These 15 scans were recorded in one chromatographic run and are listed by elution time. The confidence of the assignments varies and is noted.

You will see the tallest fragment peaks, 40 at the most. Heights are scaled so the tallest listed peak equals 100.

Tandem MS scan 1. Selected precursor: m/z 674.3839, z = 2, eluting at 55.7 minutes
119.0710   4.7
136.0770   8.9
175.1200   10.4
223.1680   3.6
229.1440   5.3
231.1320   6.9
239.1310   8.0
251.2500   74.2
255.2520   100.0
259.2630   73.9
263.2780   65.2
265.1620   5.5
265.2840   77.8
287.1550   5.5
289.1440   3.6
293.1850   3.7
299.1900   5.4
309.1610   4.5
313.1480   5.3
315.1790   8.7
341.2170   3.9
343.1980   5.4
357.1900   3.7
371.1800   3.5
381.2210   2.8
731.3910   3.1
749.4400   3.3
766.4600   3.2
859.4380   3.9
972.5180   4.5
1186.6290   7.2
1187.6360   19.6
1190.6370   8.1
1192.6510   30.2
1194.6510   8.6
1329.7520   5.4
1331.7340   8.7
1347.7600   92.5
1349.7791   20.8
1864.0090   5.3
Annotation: 175.12 (y1) | 731.39 (y7) | 859.44 (y9) | 972.52 (y10) | 357.19 (y7-H2O++) | 1347.76 (prec)
Proposed peptides:
  (+304.21)-ALGAQANVGSR	very likely, 90%

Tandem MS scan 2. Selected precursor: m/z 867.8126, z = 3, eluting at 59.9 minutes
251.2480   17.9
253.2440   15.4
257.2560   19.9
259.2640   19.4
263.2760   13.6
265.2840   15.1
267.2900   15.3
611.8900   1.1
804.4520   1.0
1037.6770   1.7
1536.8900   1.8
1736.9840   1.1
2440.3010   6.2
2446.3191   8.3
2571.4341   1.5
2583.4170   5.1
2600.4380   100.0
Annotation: 1037.68 (y4) | 611.89 (y6++) | 1536.89 (y10) | 804.45 (b6)
Proposed peptides:
  (+304.21)-SQGGGLSSSGAGEGQGPK(+304.21)K(+304.21)	toss-up, 60%

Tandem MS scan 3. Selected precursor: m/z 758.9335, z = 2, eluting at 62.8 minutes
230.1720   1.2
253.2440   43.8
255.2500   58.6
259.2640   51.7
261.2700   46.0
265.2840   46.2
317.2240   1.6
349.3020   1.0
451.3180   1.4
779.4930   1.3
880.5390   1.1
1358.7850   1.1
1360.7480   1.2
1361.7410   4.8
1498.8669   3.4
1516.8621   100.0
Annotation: 451.32 (y1) | 779.49 (y4) | 880.54 (y5) | 1516.86 (prec)
Proposed peptides:
  (+304.21)-TAC(+57.02)TNTLK(+304.21)	very likely, 90%

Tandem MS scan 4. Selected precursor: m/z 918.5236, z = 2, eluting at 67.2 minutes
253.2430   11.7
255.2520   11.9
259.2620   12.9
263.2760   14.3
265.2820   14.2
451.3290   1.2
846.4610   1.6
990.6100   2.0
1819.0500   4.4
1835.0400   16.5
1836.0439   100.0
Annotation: 990.61 (y7) | 846.46 (b6) | 1836.04 (prec)
Proposed peptides:
  (+304.21)-EAVAGNPGGQTVK(+304.21)	toss-up, 60%

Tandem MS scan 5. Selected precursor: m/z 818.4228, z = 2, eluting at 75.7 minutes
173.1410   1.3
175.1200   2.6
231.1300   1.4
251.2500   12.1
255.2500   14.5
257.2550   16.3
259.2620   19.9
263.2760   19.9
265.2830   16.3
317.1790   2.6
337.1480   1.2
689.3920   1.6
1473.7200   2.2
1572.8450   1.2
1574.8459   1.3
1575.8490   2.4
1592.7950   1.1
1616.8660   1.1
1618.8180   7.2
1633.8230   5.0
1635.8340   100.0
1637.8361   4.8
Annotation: 175.12 (y1) | 689.39 (b3) | 1635.83 (prec)
Proposed peptides:
  (+304.21)-QQQGGMINWNR	toss-up, 60%

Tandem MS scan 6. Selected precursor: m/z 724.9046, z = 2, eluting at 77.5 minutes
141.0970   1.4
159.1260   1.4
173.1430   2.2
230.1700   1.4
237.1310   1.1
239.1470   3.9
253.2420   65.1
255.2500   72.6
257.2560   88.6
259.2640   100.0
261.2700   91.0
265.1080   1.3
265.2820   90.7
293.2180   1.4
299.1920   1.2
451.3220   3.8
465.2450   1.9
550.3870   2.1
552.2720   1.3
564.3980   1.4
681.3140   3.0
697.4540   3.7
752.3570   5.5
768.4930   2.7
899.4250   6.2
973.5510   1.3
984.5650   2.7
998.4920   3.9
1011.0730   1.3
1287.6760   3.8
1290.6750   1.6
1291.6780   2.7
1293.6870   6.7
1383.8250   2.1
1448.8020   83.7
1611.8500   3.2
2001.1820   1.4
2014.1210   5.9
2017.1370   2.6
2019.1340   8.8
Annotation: 451.32 (y1) | 550.39 (y2) | 697.45 (y3) | 768.49 (y4) | 984.57 (y6) | 465.25 (b1) | 552.27 (b2) | 681.31 (b3) | 752.36 (b4) | 899.43 (b5) | 998.49 (b6) | 1448.80 (prec)
Proposed peptides:
  (+304.21)-C(+57.02)SEAFVK(+304.21)	very likely, 90%

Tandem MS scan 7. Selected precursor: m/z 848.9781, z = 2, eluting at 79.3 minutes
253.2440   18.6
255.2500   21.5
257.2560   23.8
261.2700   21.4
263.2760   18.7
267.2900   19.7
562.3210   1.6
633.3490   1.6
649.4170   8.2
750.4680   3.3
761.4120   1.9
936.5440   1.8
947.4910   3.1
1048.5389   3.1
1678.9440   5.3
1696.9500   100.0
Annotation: 649.42 (y3) | 750.47 (y4) | 936.54 (y5) | 562.32 (b2) | 633.35 (b3) | 761.41 (b4) | 947.49 (b5) | 1048.54 (b6) | 1696.95 (prec)
Proposed peptides:
  (+304.21)-EQAQWTPTK(+304.21)	very likely, 90%

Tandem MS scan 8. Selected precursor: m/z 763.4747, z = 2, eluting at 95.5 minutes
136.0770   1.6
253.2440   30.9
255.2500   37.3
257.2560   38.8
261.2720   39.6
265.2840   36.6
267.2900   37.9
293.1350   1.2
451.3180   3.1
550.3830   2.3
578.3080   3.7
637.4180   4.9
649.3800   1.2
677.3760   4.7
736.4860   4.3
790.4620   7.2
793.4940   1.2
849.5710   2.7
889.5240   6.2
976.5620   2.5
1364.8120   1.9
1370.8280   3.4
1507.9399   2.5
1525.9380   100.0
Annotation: 451.32 (y1) | 550.38 (y2) | 637.42 (y3) | 736.49 (y4) | 849.57 (y5) | 578.31 (b3) | 677.38 (b4) | 790.46 (b5) | 889.52 (b6) | 976.56 (b7) | 649.38 (a4) | 1525.94 (prec)
Proposed peptides:
  (+304.21)-SGEVLVSVK(+304.21)	very likely, 90%

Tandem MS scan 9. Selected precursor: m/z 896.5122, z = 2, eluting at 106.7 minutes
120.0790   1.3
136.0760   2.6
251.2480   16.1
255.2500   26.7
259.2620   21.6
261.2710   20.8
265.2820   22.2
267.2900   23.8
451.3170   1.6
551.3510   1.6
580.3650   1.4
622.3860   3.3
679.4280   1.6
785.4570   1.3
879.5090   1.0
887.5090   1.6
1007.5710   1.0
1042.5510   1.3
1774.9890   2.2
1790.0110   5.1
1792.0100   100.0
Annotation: 451.32 (y1) | 580.37 (y2) | 679.43 (y3) | 879.51 (y5) | 1007.57 (y6) | 551.35 (b2) | 622.39 (b3) | 785.46 (b4) | 1042.55 (b6) | 887.51 (prec-H2O++) | 1792.01 (prec) | 120.08 (Imm-F) | 136.08 (Imm-Y)
Proposed peptides:
  (+304.21)-FVAYQEAVEK(+304.21)	very likely, 90%

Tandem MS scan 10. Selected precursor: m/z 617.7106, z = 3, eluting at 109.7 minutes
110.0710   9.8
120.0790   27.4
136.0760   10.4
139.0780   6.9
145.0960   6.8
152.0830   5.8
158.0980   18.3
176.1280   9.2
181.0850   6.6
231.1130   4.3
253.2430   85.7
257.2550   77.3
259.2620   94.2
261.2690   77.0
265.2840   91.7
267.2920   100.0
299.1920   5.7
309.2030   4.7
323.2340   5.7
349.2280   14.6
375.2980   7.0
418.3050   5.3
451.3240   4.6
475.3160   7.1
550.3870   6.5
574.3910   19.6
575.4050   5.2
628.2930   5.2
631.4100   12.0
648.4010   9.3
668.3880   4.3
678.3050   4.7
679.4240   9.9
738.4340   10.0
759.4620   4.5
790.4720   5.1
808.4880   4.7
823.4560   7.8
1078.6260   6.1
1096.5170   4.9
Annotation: 451.32 (y1) | 550.39 (y2) | 679.42 (y3) | 418.31 (b1) | 475.32 (b2) | 574.39 (b3) | 631.41 (b4) | 759.46 (b5) | 790.47 (y4-NH3)
Proposed peptides:
  (+304.21)-LGVGQLTAQEVK(+304.21)	very likely, 90%

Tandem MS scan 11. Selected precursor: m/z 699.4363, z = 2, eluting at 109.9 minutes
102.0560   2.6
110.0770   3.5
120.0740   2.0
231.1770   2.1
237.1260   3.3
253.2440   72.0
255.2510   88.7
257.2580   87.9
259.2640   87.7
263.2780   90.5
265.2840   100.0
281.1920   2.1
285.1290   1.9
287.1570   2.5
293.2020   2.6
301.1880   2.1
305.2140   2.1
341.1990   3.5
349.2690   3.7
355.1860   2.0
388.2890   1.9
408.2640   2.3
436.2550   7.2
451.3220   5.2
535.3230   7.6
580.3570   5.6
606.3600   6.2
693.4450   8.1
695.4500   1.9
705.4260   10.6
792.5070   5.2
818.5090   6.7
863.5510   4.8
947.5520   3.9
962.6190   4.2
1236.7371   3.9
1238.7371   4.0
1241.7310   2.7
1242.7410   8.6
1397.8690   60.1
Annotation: 451.32 (y1) | 580.36 (y2) | 693.45 (y3) | 792.51 (y4) | 863.55 (y5) | 962.62 (y6) | 436.26 (b1) | 535.32 (b2) | 606.36 (b3) | 705.43 (b4) | 818.51 (b5) | 947.55 (b6) | 408.26 (a1) | 1397.87 (prec) | 102.06 (Imm-E) | 305.21 (cleaved tag)
Proposed peptides:
  (+304.21)-MVAVLEK(+304.21)	very likely, 90%

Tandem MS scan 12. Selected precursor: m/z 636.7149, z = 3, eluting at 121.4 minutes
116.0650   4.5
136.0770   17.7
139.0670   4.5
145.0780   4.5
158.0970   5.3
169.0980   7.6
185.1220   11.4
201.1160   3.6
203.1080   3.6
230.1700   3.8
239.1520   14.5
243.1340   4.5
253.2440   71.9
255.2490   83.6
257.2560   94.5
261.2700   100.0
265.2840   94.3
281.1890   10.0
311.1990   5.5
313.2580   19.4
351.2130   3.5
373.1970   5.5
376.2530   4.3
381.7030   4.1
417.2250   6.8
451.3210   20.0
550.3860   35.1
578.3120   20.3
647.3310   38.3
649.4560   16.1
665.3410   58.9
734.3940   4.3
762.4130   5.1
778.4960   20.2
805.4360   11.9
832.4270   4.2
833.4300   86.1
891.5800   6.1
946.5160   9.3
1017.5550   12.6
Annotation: 451.32 (y1) | 550.39 (y2) | 649.46 (y3) | 778.50 (y4) | 891.58 (y5) | 376.25 (b1) | 578.31 (b3) | 665.34 (b4) | 833.43 (b6) | 946.52 (b7) | 1017.56 (b8) | 647.33 (b4-H2O) | 805.44 (a6)
Proposed peptides:
  (+304.21)-ASDSPALAIEVVK(+304.21)	near certain, 99%

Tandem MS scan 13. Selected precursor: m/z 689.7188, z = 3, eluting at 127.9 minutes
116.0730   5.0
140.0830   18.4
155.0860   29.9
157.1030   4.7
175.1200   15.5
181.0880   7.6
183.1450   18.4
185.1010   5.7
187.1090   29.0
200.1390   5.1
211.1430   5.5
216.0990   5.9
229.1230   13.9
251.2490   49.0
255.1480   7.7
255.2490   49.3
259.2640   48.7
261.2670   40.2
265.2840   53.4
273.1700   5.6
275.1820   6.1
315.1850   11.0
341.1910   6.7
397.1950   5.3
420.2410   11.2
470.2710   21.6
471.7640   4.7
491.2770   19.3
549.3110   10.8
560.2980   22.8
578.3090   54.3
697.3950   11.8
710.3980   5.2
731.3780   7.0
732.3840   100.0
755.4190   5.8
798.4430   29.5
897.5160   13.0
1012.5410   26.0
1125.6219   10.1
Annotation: 175.12 (y1) | 470.27 (y4) | 697.40 (y6) | 798.44 (y7) | 897.52 (y8) | 1012.54 (y9) | 1125.62 (y10) | 420.24 (b1) | 491.28 (b2) | 578.31 (b3) | 732.38 (b5) | 255.15 (y2-NH3) | 560.30 (b3-H2O) | 211.14 (internal PL) | 216.10 (internal TN)
Proposed peptides:
  (+304.21)-DASPGPLIDVTNIPTPR	near certain, 99%

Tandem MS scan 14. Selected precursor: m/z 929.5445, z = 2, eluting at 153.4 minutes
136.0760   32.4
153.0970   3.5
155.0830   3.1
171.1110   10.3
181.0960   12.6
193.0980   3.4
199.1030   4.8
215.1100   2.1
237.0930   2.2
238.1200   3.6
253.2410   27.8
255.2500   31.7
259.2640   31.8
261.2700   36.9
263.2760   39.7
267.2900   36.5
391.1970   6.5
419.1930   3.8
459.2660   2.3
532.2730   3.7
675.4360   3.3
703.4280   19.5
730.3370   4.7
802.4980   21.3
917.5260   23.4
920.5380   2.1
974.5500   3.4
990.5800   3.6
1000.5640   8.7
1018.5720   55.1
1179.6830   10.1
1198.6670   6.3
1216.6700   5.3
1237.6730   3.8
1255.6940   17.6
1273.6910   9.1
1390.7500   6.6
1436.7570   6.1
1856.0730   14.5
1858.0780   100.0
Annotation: 920.54 (prec-H2O++) | 1858.08 (prec)
Proposed peptides:
  (+304.21)-FEALDLAELTK(+304.21)	toss-up, 60%
  (+304.21)-HASLGRK(+304.21)HTSR	long shot, 10%

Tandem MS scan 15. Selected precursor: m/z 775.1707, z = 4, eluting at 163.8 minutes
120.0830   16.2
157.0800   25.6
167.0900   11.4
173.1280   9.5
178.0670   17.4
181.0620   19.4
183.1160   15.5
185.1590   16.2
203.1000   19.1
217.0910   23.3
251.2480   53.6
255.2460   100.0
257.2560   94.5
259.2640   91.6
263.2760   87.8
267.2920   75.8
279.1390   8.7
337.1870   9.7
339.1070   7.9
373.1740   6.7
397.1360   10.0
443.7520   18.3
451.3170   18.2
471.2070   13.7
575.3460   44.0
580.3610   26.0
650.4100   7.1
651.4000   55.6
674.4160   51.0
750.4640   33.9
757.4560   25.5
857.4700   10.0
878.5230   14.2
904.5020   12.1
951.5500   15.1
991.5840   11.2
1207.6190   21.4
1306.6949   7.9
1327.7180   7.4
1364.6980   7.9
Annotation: 451.32 (y1) | 580.36 (y2) | 651.40 (y3) | 750.46 (y4) | 878.52 (y5) | 575.35 (b3) | 674.42 (b4) | 904.50 (b6) | 1207.62 (b9) | 1306.69 (b10) | 757.46 (b5-H2O)
Proposed peptides:
  (+304.21)-GNVVTESSEVIAIC(+57.02)QSLQQVAEK(+304.21)	very likely, 90%

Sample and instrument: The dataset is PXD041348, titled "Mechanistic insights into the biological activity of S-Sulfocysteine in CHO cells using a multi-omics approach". The sample analysed here came from Cricetulus griseus. Experimental condition: run type: fraction series; strain: CHO-K1 GS; material: cells; extract: tryptic peptides, high pH reversed-phase fraction; fraction: fraction 3. Proteolytic enzyme: trypsin. Source instrument: timsTOF Pro.